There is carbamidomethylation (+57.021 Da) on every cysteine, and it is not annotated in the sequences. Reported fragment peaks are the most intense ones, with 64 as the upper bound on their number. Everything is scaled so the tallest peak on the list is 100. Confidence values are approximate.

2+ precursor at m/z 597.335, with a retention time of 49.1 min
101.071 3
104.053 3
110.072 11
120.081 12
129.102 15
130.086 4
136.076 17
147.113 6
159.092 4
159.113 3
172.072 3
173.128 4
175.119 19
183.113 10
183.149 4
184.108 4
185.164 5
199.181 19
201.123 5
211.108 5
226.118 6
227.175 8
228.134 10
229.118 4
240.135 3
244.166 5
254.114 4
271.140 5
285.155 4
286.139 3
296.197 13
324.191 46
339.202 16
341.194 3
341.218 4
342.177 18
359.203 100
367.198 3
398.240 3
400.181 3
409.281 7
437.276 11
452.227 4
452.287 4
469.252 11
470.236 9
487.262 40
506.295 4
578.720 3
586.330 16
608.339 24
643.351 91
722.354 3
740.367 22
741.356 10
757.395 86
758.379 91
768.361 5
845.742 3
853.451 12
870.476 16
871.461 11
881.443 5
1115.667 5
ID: [Gln->pyro-Glu]-QVLLNGVQPSR - 0.99
Modifications: cyclisation to pyroglutamate on the N-terminus
Chemical formula: C52H88N16O16
Theoretical neutral mass: 1192.6564 Da
Intensity explained: 69%
Backbone bonds with an ion: 8 of 10
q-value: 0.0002
From protein: Complement C3 (C3, Q2UVX4)
Residues: 304-314
Organism: Bos taurus
Neutral mass: 1192.655 Da
Order taken from the database: Q1-V2, P9-S10
Labelled peaks:
- 101.071: immonium Q
- 172.072: NG internal
- 175.119: y1
- 183.113: a2
- 199.181: LL-CO internal
- 211.108: b2
- 226.118: QP internal
- 227.175: LL internal
- 228.134: LN internal
- 271.140: NGV internal
- 285.155: y5-NH3^2
- 296.197: a3
- 324.191: b3
- 341.194: y3-H2O
- 341.218: LLN internal
- 342.177: y3-NH3
- 359.203: y3
- 398.240: LLNG internal
- 409.281: a4
- 437.276: b4
- 469.252: y4-H2O
- 470.236: y4-NH3
- 487.262: y4
- 586.330: y5
- 608.339: b6
- 643.351: y6
- 740.367: y7-NH3
- 757.395: y7
- 853.451: y8-NH3
- 870.476: y8

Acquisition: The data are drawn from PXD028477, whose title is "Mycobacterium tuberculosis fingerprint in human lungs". The study covers Homo sapiens and Mycobacterium tuberculosis H37Rv. Recorded for this sample: material: exhaled breath condensate; extract: total protein, trypsin digest. Digestion was done with trypsin. Instrument = Q Exactive HF-X.